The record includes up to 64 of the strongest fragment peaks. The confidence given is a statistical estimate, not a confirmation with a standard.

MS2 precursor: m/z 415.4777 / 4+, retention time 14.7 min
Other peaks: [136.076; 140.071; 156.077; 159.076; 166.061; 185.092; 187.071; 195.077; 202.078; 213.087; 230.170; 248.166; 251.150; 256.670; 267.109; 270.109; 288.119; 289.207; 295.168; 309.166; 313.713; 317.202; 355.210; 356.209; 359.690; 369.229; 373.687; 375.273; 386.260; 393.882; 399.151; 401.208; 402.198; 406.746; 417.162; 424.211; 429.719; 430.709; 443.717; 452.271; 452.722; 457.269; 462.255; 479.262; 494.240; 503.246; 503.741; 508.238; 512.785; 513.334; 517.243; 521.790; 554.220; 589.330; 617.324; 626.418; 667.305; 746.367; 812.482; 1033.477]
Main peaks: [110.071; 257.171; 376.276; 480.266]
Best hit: [TMT6plex]-SYHETGEIHK[TMT6plex], very strong, 99%
Modifications: a TMT 6/10/11-plex tag on the N-terminus and a TMT 6/10/11-plex tag on K10; Formula: C68[13C]8H117N17[15N]2O22
Assigned peaks:
376.28 y1
513.33 y2
257.17 y2 2+
626.42 y3
313.71 y3 2+
812.48 y5
406.75 y5 2+
457.27 y6 2+
521.79 y7 2+
393.88 y8 3+
317.20 b1
480.27 b2
617.32 b3
309.17 b3 2+
746.37 b4
373.69 b4 2+
424.21 b5 2+
452.72 b6 2+
1033.48 b7
517.24 b7 2+
369.23 y4-H2O 2+
512.79 y7-H2O 2+
462.26 b2-H2O
443.72 b6-H2O 2+
508.24 b7-H2O 2+
289.21 a1
452.27 a2
589.33 a3
159.08 internal TG
187.07 internal GE
251.15 internal IH
267.11 internal HE
270.11 internal ETG-H2O
288.12 internal ETG
417.16 internal ETGE
110.07 H immonium
136.08 Y immonium
230.17 intact tag

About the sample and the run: Source organism: Chryseobacterium sp. P567. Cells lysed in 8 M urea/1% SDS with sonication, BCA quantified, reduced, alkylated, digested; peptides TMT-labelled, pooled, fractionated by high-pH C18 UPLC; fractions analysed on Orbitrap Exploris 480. Proteolytic enzyme: trypsin. Tandem mass spectra were obtained on Orbitrap Exploris 480 by means of HCD fragmentation.